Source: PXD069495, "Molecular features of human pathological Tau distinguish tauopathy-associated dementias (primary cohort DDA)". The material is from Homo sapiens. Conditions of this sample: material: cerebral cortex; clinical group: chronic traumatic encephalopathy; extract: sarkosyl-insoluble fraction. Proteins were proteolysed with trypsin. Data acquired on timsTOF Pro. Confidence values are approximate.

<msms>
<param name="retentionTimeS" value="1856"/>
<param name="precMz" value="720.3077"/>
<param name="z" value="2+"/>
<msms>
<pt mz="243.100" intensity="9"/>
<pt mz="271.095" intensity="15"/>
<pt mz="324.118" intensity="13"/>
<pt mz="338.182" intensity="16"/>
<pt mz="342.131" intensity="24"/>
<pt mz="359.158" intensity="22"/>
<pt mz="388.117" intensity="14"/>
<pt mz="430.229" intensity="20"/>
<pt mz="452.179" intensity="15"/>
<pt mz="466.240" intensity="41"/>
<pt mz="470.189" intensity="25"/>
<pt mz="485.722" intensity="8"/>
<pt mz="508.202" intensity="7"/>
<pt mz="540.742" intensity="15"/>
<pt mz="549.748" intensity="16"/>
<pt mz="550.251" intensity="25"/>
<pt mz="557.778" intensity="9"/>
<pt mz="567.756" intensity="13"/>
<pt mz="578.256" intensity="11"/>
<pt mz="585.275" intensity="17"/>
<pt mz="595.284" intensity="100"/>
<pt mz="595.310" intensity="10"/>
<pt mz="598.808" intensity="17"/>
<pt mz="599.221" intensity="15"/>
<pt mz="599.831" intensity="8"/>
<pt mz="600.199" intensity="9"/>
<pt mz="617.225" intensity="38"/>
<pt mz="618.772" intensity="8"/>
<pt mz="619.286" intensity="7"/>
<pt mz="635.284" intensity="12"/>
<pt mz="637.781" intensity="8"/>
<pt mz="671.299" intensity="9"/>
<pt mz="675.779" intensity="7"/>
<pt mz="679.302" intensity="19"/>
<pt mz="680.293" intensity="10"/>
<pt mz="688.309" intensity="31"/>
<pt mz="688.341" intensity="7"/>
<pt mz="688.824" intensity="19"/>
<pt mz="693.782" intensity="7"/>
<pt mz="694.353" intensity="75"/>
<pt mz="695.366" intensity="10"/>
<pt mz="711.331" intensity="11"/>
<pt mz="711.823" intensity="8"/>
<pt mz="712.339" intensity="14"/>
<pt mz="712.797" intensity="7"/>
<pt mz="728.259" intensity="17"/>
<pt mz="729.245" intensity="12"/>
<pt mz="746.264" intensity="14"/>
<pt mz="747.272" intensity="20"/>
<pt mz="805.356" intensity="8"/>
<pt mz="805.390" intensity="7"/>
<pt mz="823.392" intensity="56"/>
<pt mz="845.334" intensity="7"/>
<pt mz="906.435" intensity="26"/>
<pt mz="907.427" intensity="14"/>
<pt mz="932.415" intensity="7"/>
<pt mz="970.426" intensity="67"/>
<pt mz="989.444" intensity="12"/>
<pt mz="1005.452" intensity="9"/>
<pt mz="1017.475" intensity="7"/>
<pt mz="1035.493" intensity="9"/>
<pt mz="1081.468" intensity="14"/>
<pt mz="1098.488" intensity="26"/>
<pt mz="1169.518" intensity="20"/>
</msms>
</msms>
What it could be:
* (fo)-EEAQMEVEQYR (fairly confident)
Mods: formylation on the N-terminus
Precursor error: -1.8 ppm
Matched intensity: 35%
Cleavages seen: 5 of 10
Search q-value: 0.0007
Source protein: V-type proton ATPase subunit G 2 (ATP6V1G2, O95670)
Protein's organism: Homo sapiens
Precursor neutral mass: 1438.601 Da
Labelled peaks:
  338.182 y2+
  466.240 y3+
  595.284 y4+
  694.353 y5+
  823.392 y6+
  617.225 b5+
  746.264 b6+
  845.334 b7+
  578.256 y4-NH3+
  805.390 y6-H2O+
  600.199 b5-NH3+
  728.259 b6-H2O+
  729.245 b6-NH3+